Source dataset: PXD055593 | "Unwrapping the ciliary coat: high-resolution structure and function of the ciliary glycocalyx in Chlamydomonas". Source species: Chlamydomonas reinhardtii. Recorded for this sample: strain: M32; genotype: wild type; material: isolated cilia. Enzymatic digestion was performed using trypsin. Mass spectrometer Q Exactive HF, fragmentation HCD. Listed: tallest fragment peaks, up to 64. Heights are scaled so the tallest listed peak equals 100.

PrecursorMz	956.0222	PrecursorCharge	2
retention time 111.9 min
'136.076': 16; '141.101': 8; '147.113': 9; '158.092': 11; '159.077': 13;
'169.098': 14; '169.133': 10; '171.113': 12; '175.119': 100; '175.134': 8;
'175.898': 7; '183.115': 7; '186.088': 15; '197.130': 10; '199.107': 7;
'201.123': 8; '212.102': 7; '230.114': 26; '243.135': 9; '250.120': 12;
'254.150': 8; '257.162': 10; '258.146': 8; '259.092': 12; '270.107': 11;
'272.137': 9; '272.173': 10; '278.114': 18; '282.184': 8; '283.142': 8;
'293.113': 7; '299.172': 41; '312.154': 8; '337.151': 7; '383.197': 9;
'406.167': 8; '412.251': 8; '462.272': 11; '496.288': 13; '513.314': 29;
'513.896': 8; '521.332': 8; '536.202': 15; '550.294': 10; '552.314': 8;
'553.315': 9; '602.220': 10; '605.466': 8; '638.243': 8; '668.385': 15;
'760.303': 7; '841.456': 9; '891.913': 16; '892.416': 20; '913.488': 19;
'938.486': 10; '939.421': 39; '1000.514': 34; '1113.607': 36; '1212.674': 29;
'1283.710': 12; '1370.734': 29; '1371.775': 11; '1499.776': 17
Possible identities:
- LGQLESAVLSGNQTPVAAR, probability 0.99
Formula: C81H139N25O28
Precursor error: +4.0 ppm
Intensity explained: 55%
Source protein: Kinesin motor domain-containing protein (CHLRE_19g750197v5, A0A2K3CNE1)
Location: 744-762
Taxon: Chlamydomonas reinhardtii
Residues whose order the peaks leave open: L1-G2, G11-T14, P15-A18
Assignments: y1-NH3 = 158.092 | SA internal = 159.077 | PV-CO internal = 169.133 | b2 = 171.113 | y1 = 175.119 | LS-H2O internal = 183.115 | GQ internal = 186.088 | PV internal = 197.130 | TP internal = 199.107 | LS internal = 201.123 | QT-H2O internal = 212.102 | QT internal = 230.114 | LE internal = 243.135 | SAV internal = 258.146 | b3 = 299.172 | b4 = 412.251 | y5-NH3 = 496.288 | y5 = 513.314 | y9 = 913.488 | y10 = 1000.514 | y11 = 1113.607 | y12 = 1212.674 | y13 = 1283.710 | y14 = 1370.734 | y15 = 1499.776